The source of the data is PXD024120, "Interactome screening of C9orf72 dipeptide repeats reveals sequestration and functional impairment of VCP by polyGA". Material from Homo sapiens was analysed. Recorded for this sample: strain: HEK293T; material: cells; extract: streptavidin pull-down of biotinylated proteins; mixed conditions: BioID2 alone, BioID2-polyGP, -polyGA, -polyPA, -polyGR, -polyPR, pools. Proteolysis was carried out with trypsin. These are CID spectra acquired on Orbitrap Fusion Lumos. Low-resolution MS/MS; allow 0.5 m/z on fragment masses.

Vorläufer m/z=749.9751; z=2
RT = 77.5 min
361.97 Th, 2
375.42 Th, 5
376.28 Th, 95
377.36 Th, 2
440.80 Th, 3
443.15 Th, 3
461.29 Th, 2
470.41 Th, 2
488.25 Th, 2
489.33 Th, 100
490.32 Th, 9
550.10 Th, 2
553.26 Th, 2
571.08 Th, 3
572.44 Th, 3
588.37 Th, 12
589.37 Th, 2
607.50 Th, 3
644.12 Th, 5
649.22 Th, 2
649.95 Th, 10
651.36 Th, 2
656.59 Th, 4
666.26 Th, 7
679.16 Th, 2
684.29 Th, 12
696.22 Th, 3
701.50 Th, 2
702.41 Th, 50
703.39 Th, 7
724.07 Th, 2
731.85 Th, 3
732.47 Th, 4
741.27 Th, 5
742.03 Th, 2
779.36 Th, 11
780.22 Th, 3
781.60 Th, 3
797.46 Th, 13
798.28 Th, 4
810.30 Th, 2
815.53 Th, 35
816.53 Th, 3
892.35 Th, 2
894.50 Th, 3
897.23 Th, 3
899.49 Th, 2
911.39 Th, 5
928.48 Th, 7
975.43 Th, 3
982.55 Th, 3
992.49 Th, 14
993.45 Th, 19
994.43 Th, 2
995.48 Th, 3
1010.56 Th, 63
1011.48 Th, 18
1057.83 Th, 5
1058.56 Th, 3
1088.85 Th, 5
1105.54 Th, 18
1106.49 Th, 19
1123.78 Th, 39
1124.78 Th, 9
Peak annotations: 376.28 y1; 377.36 y1 M+1; 489.33 y2; 490.32 y2 M+1; 553.26 b5-H2O; 588.37 y3; 589.37 y3 M+1; 649.95 y9++; 666.26 b6-H2O; 684.29 b6; 702.41 y4; 703.39 y4 M+1; 779.36 b7-H2O; 780.22 b7-H2O M+1; 797.46 b7; 798.28 b7 M+1; 815.53 y5; 816.53 y5 M+1; 894.50 b8-NH3; 982.55 a9; 992.49 b9-H2O; 993.45 b9-NH3; 994.43 b9-NH3 M+1; 1010.56 b9; 1011.48 b9 M+1; 1105.54 b10-H2O; 1123.78 b10; 1124.78 b10 M+1
Interpretation: TVLQELINVLK[TMT6plex] 99%
Mods: a TMT 6/10/11-plex tag on K11; Bond coverage: 6 of 10; Protein match: Kinesin-like protein KIF11 (KIF11, P52732); Protein positions: 619-629; Organism: Homo sapiens